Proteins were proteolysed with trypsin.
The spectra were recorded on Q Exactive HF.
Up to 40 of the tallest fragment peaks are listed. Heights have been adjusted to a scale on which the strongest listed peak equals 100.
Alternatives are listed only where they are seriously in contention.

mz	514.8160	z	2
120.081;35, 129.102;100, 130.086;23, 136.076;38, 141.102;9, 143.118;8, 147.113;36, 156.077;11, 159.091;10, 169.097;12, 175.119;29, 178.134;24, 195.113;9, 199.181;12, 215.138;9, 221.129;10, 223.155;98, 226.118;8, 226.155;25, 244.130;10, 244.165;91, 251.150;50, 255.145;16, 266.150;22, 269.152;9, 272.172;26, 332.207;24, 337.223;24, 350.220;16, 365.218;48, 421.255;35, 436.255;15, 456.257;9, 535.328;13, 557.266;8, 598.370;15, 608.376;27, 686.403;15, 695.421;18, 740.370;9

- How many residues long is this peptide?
  Residue count: 10.

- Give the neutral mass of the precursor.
  1027.617 Da, obtained as 2 × (m/z − 1.00728).

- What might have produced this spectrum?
  - HIVAPPAVPK (prob. 99%)

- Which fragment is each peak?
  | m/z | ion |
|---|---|
| 129.102 | y1-H2O |
| 223.155 | a2 |
| 244.165 | y2 |
| 251.150 | b2 |
| 365.218 | int VAPP |
| 147.113 | y1 |
| 421.255 | b4 |
| 608.376 | y6 |
| 226.155 | y2-H2O |
| 332.207 | b3-H2O |
| 130.086 | y1-NH3 |
| 266.150 | int APP |
| 350.220 | b3 |
| 686.403 | b7 |
| 169.097 | int AP |
| 141.102 | int AP-CO |
| 195.113 | int PP |

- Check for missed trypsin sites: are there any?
  Zero.